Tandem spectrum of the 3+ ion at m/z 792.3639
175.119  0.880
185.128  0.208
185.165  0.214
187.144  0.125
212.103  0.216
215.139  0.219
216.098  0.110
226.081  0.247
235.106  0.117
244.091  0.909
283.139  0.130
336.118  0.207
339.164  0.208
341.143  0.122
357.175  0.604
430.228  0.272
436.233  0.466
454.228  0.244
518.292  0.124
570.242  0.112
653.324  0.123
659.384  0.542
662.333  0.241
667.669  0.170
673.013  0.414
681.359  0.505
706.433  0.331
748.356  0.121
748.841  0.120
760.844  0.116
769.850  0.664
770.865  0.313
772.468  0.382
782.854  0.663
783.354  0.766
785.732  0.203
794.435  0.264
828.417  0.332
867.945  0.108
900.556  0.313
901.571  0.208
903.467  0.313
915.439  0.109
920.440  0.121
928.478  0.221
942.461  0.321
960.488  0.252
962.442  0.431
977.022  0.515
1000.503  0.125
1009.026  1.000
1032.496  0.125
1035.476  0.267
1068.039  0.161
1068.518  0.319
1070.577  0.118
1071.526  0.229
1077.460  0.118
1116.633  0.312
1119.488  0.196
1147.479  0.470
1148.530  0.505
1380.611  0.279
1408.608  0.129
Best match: AITGENINTSGDMENFYETLR
Match probability: 90%
Could also be: none in contention
Modified residues: none
Formula: C100H155N27O38S
Precursor mass error: -2.0 ppm
Backbone bonds with an ion: 7 of 20
From protein: Transgelin (100123559, A0A7M7G979)
Taxon: Nasonia vitripennis
Order not shown by the fragments: A1-I2, T3-M13, E18-L20
Fragment assignments: 175.119 y(1); 518.292 y(4); 681.359 y(5); 828.417 y(6); 942.461 y(7); 1071.526 y(8); 185.128 b(2); 454.228 b(5)-H2O
Another precursor seems to contribute: QDLPNAM[Oxidation]SAAELTDKLGLNSLR (3+), giving 244.091 b(2); 357.175 b(3); 659.384 y(6); 772.468 y(7); 900.556 y(8); 1116.633 y(10)

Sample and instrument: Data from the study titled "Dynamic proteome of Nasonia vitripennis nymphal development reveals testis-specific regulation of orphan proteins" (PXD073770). This one is from Nasonia vitripennis. For digestion, trypsin was used. Analysis was carried out on Q Exactive HF.